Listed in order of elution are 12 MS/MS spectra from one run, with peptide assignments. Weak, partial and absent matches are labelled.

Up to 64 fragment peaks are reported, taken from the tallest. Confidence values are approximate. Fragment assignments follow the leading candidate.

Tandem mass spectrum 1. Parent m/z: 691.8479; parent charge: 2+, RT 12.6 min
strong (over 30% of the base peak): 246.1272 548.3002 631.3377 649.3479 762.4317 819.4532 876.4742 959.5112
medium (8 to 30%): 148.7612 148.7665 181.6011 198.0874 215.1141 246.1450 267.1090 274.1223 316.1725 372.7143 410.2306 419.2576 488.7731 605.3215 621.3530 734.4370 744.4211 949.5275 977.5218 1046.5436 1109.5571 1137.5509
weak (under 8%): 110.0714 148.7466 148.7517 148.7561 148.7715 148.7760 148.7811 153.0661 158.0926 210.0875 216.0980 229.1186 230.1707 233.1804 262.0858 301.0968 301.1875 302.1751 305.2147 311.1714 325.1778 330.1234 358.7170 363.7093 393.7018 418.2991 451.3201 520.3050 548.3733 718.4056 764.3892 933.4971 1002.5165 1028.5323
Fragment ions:
- y2, 246.1450
- b1, 419.2576
- b2, 548.3002
- b3, 649.3479
- b4, 762.4317
- b5, 819.4532
- b6, 876.4742
- b7, 977.5218
- b8, 1137.5509
- y2-NH3, 229.1186
- b3-H2O, 631.3377
- b4-H2O, 744.4211
- b7-H2O, 959.5112
- a2, 520.3050
- a3, 621.3530
- a4, 734.4370
- a7, 949.5275
- a8, 1109.5571
- int(GGT-H2O), 198.0874
- int(GGT), 216.0980
- int(C(cam)L-CO), 246.1272
- int(TC(cam)), 262.0858
- int(C(cam)L), 274.1223
- intact tag, 305.2147
Proposed sequence: (tmtpro)-NETLGGTC(cam)LN
Confidence: 99%
Modified residues: a TMTpro tag on the N-terminus and carbamidomethylation on C8
Organism: Mus musculus
Neutral mass: 1381.681 Da
Peptide ends: one end was not made by the enzyme

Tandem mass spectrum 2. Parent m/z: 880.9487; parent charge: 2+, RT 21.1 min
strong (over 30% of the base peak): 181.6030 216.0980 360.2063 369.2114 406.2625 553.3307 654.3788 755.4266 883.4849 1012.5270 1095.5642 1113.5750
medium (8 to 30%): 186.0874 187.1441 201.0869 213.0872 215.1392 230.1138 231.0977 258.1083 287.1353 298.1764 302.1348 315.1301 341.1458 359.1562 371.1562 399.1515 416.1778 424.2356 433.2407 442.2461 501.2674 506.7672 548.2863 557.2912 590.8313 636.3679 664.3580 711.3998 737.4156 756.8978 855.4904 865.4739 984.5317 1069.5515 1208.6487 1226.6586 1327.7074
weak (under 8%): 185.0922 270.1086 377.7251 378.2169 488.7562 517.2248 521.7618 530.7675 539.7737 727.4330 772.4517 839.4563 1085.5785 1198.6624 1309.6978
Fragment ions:
- b1, 406.2625
- b2, 553.3307
- b3, 654.3788
- b4, 755.4266
- b5, 883.4849
- b6, 1012.5270
- b7, 1113.5750
- b8, 1226.6586
- b9, 1327.7074
- y2-H2O, 231.0977
- y3-H2O, 302.1348
- y4-H2O, 416.1778
- y5-H2O, 517.2248
- b3-H2O, 636.3679
- b4-H2O, 737.4156
- b5-H2O, 865.4739
- b7-H2O, 1095.5642
- b8-H2O, 1208.6487
- b9-H2O, 1309.6978
- a4, 727.4330
- a5, 855.4904
- a6, 984.5317
- a7, 1085.5785
- a8, 1198.6624
- int(NA), 186.0874
- int(TI-CO), 187.1441
- int(AE), 201.0869
- int(TI), 215.1392
- int(TN), 216.0980
- int(TQ), 230.1138
- int(QE), 258.1083
- int(TNA), 287.1353
- int(NAE), 315.1301
- int(TQE-H2O), 341.1458
- int(TQE), 359.1562
Proposed sequence: (tmtpro)-TFTTQETITNAET
Confidence: 99%
Modified residues: a TMTpro tag on the N-terminus
Neutral mass: 1759.883 Da
Peptide ends: one end was not made by the enzyme

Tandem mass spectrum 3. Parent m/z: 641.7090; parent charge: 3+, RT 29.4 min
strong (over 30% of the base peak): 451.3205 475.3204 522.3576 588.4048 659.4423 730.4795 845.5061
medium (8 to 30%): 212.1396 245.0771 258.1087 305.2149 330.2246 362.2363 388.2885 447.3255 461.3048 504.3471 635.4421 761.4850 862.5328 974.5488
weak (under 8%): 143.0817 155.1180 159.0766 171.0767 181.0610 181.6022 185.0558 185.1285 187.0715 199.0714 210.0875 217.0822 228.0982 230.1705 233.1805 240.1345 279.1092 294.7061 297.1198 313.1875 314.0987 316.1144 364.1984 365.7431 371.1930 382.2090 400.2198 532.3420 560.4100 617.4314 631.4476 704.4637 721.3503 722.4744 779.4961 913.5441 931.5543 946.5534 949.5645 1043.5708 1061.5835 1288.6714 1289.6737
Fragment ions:
- y1, 451.3205
- y2, 522.3576
- y3, 635.4421
- y4, 722.4744
- y5, 779.4961
- y6, 862.5328
- y7, 949.5645
- b1, 362.2363
- b2, 475.3204
- b3, 588.4048
- b4, 659.4423
- b5, 730.4795
- b6, 845.5061
- b7, 974.5488
- b8, 1061.5835
- b11, 1288.6714
- y2-H2O, 504.3471
- y3-H2O, 617.4314
- y4-H2O, 704.4637
- y5-H2O, 761.4850
- y7-H2O, 931.5543
- b8-H2O, 1043.5708
- a2, 447.3255
- a3, 560.4100
- a4, 631.4476
- a7, 946.5534
- int(AA), 143.0817
- int(AD-CO), 159.0766
- int(ST(-h2o)), 171.0767
- int(LA), 185.1285
- int(AD), 187.0715
- int(ES-H2O), 199.0714
- int(ST(-h2o)G-H2O), 210.0875
- int(ES), 217.0822
- int(ST(-h2o)G), 228.0982
- int(DE), 245.0771
- int(AAD), 258.1087
- int(ADE), 316.1144
- int(LAAD), 371.1930
- intact tag, 305.2149
- b11 isotope, 1289.6737
Proposed sequence: (tmtpro)-GILAADEST(-h2o)GSIAK(tmtpro)
Confidence: 70%
Lower-ranked matches: (tmtpro)-GILAADESTGS(-h2o)IAK(tmtpro) 15%
Localization is not certain.
Neutral mass: 1922.105 Da

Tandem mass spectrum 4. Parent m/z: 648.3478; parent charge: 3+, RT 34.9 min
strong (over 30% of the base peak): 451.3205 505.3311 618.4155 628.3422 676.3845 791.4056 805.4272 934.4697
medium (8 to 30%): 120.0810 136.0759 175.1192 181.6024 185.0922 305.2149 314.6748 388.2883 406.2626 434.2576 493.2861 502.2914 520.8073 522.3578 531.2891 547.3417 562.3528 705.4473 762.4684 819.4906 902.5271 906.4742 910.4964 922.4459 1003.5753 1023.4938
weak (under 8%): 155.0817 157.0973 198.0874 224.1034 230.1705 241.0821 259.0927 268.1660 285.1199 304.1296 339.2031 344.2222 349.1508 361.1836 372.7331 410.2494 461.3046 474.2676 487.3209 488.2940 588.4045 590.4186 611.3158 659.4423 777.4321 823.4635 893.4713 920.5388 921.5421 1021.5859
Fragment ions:
- y1, 175.1192
- y3, 361.1836
- y4, 474.2676
- y5, 531.2891
- y6, 628.3422
- y6++, 314.6748
- y7, 791.4056
- y8, 922.4459
- y9, 1023.4938
- b1, 406.2626
- b2, 505.3311
- b3, 618.4155
- b4, 705.4473
- b5, 762.4684
- b6, 819.4906
- b7, 920.5388
- b8, 1021.5859
- y6-NH3, 611.3158
- b2-H2O, 487.3209
- b7-H2O, 902.5271
- b8-H2O, 1003.5753
- a3, 590.4186
- int(PG), 155.0817
- int(PGI), 268.1660
- int(PGIA), 339.2031
- imm(Y), 136.0759
- intact tag, 305.2149
- b7 isotope, 921.5421
Proposed sequence: (tmtpro)-TVLSGGTTMYPGIADR
Confidence: 50%
Lower-ranked matches: (tmtpro)-TVLSGGTTMYPGLADR 50%
The sequence fits with Ile and with Leu.
Neutral mass: 1942.022 Da

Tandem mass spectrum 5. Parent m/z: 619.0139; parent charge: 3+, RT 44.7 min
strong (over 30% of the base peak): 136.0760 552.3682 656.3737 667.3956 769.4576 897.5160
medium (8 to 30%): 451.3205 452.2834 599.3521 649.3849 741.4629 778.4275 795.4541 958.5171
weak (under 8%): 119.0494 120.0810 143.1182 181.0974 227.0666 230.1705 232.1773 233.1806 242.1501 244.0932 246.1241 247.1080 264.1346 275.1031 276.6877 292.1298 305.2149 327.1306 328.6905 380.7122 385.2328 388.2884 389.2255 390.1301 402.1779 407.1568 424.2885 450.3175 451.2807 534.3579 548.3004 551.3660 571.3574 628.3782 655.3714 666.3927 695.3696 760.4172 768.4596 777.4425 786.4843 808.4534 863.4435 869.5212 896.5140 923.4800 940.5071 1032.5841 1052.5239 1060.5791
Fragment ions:
- y1, 451.3205
- y2, 552.3682
- y2++, 276.6877
- y3, 667.3956
- y4, 795.4541
- y5, 958.5171
- b1, 452.2834
- b2, 599.3521
- b3, 656.3737
- b4, 769.4576
- b5, 897.5160
- b6, 1060.5791
- y2-H2O, 534.3579
- y3-H2O, 649.3849
- y4-H2O, 777.4425
- y4-NH3, 778.4275
- y4-H2O++, 389.2255
- y5-H2O, 940.5071
- a1, 424.2885
- a2, 571.3574
- a3, 628.3782
- a4, 741.4629
- a5, 869.5212
- a6, 1032.5841
- int(LQ), 242.1501
- int(QD), 244.0932
- int(QY-CO), 264.1346
- int(QY), 292.1298
- int(YQD), 407.1568
- imm(F), 120.0810
- imm(Y), 136.0760
- intact tag, 305.2149
Proposed sequence: (tmtpro)-FFGLQYQDTK(tmtpro)
Confidence: 99%
Modified residues: a TMTpro tag on the N-terminus and a TMTpro tag on K10
Organism: Mus musculus
Neutral mass: 1854.020 Da
Peptide ends: one end was not made by the enzyme

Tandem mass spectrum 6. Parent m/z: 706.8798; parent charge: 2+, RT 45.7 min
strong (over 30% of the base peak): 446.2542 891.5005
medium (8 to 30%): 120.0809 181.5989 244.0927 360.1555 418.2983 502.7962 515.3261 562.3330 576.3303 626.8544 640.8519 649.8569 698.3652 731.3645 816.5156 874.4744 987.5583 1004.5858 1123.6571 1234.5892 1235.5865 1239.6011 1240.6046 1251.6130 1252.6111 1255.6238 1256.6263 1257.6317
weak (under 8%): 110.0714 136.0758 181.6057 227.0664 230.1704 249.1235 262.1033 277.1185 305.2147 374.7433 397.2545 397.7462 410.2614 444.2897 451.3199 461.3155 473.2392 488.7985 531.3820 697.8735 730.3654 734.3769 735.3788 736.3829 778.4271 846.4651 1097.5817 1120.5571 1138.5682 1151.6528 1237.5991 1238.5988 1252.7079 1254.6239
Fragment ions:
- y2, 262.1033
- b1, 461.3155
- b5, 891.5005
- b5++, 446.2542
- b6, 1004.5858
- b6++, 502.7962
- b7, 1151.6528
- b7++, 576.3303
- b8++, 640.8519
- y2-H2O, 244.0927
- b2-NH3, 515.3261
- b5-NH3, 874.4744
- b6-NH3, 987.5583
- a7, 1123.6571
- precursor-H2O++, 697.8735
- precursor-NH3++, 698.3652
- int(FE-CO), 249.1235
- int(FE), 277.1185
- int(PFD), 360.1555
- int(PFDL), 473.2392
- imm(F), 120.0809
- intact tag, 305.2147
Proposed sequence: (tmtpro)-RAPFDLFEN
Confidence: 95%
Modified residues: a TMTpro tag on the N-terminus
Neutral mass: 1411.745 Da
Peptide ends: one end was not made by the enzyme

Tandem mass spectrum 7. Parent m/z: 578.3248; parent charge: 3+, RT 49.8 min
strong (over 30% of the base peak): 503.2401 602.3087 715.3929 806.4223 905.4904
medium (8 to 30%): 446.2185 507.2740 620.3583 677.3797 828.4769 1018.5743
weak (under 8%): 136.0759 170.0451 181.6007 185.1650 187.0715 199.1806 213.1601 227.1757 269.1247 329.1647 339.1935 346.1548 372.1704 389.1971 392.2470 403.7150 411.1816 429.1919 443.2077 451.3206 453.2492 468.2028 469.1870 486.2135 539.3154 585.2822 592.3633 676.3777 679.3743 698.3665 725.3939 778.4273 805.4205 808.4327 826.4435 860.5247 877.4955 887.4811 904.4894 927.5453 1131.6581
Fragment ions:
- y3, 389.1971
- y4, 446.2185
- y5, 503.2401
- y6, 602.3087
- y7, 715.3929
- y8, 828.4769
- y9, 927.5453
- b1, 392.2470
- b2, 507.2740
- b3, 620.3583
- b4, 677.3797
- b5, 806.4223
- b6, 905.4904
- b7, 1018.5743
- b8, 1131.6581
- y3-NH3, 372.1704
- y4-NH3, 429.1919
- y5-NH3, 486.2135
- y6-NH3, 585.2822
- y7-NH3, 698.3665
- b6-H2O, 887.4811
- a3, 592.3633
- a5, 778.4273
- a6, 877.4955
- int(VI-CO), 185.1650
- int(GE), 187.0715
- int(IL-CO), 199.1806
- int(VI), 213.1601
- int(IL), 227.1757
Proposed sequence: (tmtpro)-SDIGEVILVGGMT(-h2o)R
Confidence: 85%
Modified residues: a TMTpro tag on the N-terminus and dehydration on T13
Organism: Mus musculus
Neutral mass: 1731.953 Da

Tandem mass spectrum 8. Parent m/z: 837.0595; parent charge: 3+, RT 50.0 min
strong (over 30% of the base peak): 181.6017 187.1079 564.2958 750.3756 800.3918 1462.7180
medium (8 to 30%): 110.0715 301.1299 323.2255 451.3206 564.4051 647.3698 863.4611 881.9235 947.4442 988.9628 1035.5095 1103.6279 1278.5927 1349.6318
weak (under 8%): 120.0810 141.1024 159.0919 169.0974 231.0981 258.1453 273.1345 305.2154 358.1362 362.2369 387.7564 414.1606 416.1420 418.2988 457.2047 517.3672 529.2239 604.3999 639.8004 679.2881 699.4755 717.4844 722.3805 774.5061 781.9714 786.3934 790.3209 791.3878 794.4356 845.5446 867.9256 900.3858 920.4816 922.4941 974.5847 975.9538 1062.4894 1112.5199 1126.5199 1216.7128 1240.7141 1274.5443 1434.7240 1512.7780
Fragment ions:
- y2, 187.1079
- y3, 258.1453
- b1, 362.2369
- b3, 564.2958
- b4, 750.3756
- b5, 863.4611
- b6, 920.4816
- b7, 1035.5095
- b9, 1278.5927
- b10, 1349.6318
- b11, 1462.7180
- b12++, 800.3918
- b13++, 881.9235
- b14++, 947.4442
- b16++, 1062.4894
- b17++, 1126.5199
- y2-H2O, 169.0974
- b12-H2O++, 791.3878
- b15-H2O++, 988.9628
- a4, 722.3805
- a11, 1434.7240
- int(TE), 231.0981
- int(HY-CO), 273.1345
- int(HY), 301.1299
- int(GDQD), 416.1420
- imm(H), 110.0715
- imm(W), 159.0919
- intact tag, 305.2154
Proposed sequence: (tmtpro)-GSDWLGDQDAIHYMTEQAPA
Confidence: 99%
Modified residues: a TMTpro tag on the N-terminus
Organism: Mus musculus
Neutral mass: 2508.157 Da
Peptide ends: one end was not made by the enzyme

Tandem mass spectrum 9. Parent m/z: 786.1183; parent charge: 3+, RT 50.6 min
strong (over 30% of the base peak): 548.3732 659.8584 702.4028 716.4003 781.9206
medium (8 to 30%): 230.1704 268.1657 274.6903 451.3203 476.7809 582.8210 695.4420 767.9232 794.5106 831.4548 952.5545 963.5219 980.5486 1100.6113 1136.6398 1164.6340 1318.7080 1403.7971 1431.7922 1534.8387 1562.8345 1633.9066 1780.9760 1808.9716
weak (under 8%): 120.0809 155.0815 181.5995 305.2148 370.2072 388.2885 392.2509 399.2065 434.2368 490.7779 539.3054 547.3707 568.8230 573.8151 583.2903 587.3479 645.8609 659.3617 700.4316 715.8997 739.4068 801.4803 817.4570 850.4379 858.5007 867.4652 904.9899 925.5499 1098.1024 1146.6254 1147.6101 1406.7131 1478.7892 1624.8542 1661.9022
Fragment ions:
- y1, 451.3203
- y2, 548.3732
- y2++, 274.6903
- y3, 695.4420
- y4, 794.5106
- y5, 925.5499
- b3, 739.4068
- b3++, 370.2072
- b4, 867.4652
- b4++, 434.2368
- b5, 980.5486
- b5++, 490.7779
- b6++, 539.3054
- b7, 1164.6340
- b7++, 582.8210
- b9, 1318.7080
- b9++, 659.8584
- b10, 1431.7922
- b10++, 716.4003
- b11, 1562.8345
- b11++, 781.9206
- b12, 1661.9022
- b12++, 831.4548
- b13, 1808.9716
- b13++, 904.9899
- b4-NH3, 850.4379
- b5-NH3, 963.5219
- b7-H2O, 1146.6254
- b7-NH3, 1147.6101
- b7-H2O++, 573.8151
- a5, 952.5545
- a7, 1136.6398
- a10, 1403.7971
- a11, 1534.8387
- a12, 1633.9066
- a13, 1780.9760
- int(PG), 155.0815
- int(PGL), 268.1657
- int(PGLM), 399.2065
- int(PSPGLM), 583.2903
- imm(F), 120.0809
- intact tag, 305.2148
Proposed sequence: (tmtpro)-YRDQIPSPGLMVFPK(tmtpro)
Confidence: 99%
Modified residues: a TMTpro tag on the N-terminus and a TMTpro tag on K15
Organism: Mus musculus
Neutral mass: 2355.333 Da

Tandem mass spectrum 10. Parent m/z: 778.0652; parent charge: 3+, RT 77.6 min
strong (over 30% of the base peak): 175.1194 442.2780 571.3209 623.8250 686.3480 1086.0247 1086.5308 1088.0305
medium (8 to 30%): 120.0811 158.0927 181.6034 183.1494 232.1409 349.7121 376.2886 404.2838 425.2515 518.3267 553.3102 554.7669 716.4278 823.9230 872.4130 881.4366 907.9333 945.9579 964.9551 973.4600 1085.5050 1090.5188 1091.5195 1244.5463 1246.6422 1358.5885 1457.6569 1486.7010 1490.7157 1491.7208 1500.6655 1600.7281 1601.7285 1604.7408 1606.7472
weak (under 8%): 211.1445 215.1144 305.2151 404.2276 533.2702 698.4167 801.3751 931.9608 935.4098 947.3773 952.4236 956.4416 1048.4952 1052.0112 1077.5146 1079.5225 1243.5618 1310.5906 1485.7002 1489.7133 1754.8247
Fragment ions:
- y1, 175.1194
- y2, 232.1409
- y4, 442.2780
- y5, 571.3209
- y6, 686.3480
- y7, 801.3751
- y8, 872.4130
- y9, 973.4600
- y16++, 907.9333
- y17++, 964.9551
- b1, 404.2838
- b2, 518.3267
- b4, 716.4278
- b8, 1246.6422
- y1-NH3, 158.0927
- y2-NH3, 215.1144
- y4-NH3, 425.2515
- y5-H2O, 553.3102
- y9-NH3, 956.4416
- y13-NH3, 1500.6655
- b4-H2O, 698.4167
- a1, 376.2886
- int(PL-CO), 183.1494
- int(PL), 211.1445
- imm(F), 120.0811
- intact tag, 305.2151
Proposed sequence: (tmtpro)-VNPTVFFDITADDEPLGR + a sodium ion in place of a proton (+21.982 Da) (site open)
Confidence: 90%
Organism: Mus musculus
Neutral mass: 2331.174 Da

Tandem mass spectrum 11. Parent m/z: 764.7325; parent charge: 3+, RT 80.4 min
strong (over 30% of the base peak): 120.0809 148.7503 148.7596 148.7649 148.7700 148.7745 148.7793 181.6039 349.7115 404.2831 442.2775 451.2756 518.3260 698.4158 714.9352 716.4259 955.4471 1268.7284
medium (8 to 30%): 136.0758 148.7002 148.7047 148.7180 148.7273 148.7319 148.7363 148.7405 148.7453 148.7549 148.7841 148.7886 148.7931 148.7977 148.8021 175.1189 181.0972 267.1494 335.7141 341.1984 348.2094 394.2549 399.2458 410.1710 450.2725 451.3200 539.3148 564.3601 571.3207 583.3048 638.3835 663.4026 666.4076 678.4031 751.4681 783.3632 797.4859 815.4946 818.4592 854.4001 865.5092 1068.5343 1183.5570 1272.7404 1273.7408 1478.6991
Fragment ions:
- y1, 175.1189
- y4, 442.2775
- y5, 571.3207
- y7, 783.3632
- y8, 854.4001
- y9, 955.4471
- y10, 1068.5343
- y11, 1183.5570
- b1, 404.2831
- b2, 518.3260
- b4, 716.4259
- b5, 815.4946
- b4-H2O, 698.4158
- b5-H2O, 797.4859
- int(FFD), 410.1710
- imm(F), 120.0809
Proposed sequence: (tmtpro)-VNPTVFFDITAD(-h2o)DEPLGR
Confidence: 45%
Lower-ranked matches: (tmtpro)-VNPTVFFDITADD(-h2o)EPLGR 45%
Localization is not certain.
Organism: Mus musculus
Neutral mass: 2291.176 Da

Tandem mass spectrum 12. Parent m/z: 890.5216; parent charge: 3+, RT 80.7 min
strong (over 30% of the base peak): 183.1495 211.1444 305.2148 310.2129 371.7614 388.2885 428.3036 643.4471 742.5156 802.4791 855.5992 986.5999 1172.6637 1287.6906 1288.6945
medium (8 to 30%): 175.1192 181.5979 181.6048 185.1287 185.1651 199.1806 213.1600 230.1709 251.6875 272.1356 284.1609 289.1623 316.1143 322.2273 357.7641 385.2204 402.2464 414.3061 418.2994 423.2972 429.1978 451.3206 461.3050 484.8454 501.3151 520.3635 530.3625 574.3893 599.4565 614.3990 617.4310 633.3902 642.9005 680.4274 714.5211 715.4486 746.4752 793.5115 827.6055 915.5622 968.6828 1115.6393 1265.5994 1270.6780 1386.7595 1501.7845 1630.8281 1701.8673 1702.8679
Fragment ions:
- y1, 175.1192
- y2, 289.1623
- y3, 402.2464
- y4, 501.3151
- y5, 614.3990
- y6, 715.4486
- y7, 802.4791
- y8, 915.5622
- y9, 986.5999
- y10, 1115.6393
- y11, 1172.6637
- y12, 1287.6906
- y13, 1386.7595
- y14, 1501.7845
- y15, 1630.8281
- y16, 1701.8673
- b2, 530.3625
- b3, 643.4471
- b3++, 322.2273
- b4, 742.5156
- b4++, 371.7614
- b5, 855.5992
- b5++, 428.3036
- b6, 968.6828
- b6++, 484.8454
- b7++, 520.3635
- y2-NH3, 272.1356
- y3-NH3, 385.2204
- b9-H2O++, 633.3902
- a4, 714.5211
- a5, 827.6055
- int(PL-CO), 183.1495
- int(IA), 185.1287
- int(LV-CO), 185.1651
- int(PL), 211.1444
- int(LV), 213.1600
- int(PLV), 310.2129
- int(AED), 316.1143
- int(PLVI), 423.2972
- int(IAED), 429.1978
- intact tag, 305.2148
- y12 isotope, 1288.6945
- y16 isotope, 1702.8679
Proposed sequence: (tmtpro)-KPLVIIAEDVDGEALSTLVLNR
Confidence: 80%
Lower-ranked matches: K(tmtpro)PLVIIAEDVDGEALSTLVLNR 20%
Localization is not certain.
Organism: Mus musculus
Neutral mass: 2668.543 Da

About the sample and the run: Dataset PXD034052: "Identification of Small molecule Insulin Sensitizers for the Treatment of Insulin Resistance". The sample originates from Mus musculus. Sample conditions: multiplex: pooled TMTpro-16plex channels of mixed experimental conditions. Peptides were produced with trypsin as the protease. The peptide ions were fragmented by HCD; the mass spectrometer was Orbitrap Eclipse.